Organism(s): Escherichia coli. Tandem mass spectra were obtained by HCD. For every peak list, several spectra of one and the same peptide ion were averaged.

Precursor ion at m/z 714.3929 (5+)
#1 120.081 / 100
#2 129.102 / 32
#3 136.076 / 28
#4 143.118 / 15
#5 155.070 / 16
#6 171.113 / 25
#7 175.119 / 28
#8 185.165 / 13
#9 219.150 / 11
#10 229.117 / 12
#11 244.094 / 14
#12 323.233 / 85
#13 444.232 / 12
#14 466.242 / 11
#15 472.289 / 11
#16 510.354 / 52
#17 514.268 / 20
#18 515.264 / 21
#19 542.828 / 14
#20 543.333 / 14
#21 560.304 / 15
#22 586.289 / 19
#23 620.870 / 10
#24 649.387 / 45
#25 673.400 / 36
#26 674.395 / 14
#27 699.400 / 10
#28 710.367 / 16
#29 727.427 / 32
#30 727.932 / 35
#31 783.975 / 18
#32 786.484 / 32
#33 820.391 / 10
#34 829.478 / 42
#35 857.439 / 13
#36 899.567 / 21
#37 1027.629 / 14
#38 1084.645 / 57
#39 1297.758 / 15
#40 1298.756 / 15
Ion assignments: y1 +R 175.119, y5 673.400, y6 +L 786.484, y7 +L 899.567, y9 +GA 1027.629, y10 +G 1084.645, y10^2 542.828, y12^2 +GV 620.870, y13 +G 1297.758, y13^2 649.387, y15^2 +GV 727.427, y16^2 +I 783.975, b4 466.242, b6 +ML 710.367, b7 +F 857.439, b14-NH3^2 820.391, int IG-CO 143.118, int IG 171.113, int EV 229.117, int DQ 244.094, imm. F 120.081, y10^2 13C 543.333, y5 13C 674.395, y15^2 13C 727.932, y13 13C 1298.756
Plausible peptides: {"VTHQMLFNTDQVIEVFVIGVGGVGGALLEQLKR": 0.90}
PTMs: none
Formula: C161H263N43O46S
Matched intensity: 62%
Protein: Bifunctional aspartokinase/homoserine dehydrogenase 1 (thrA, P00561)
Location: 454-486
Protein's organism: Escherichia coli
Order taken from the database: V1-Q4, M5-L6, N8-V17, G19-V20, G22-V23, G25-A26, E29-K32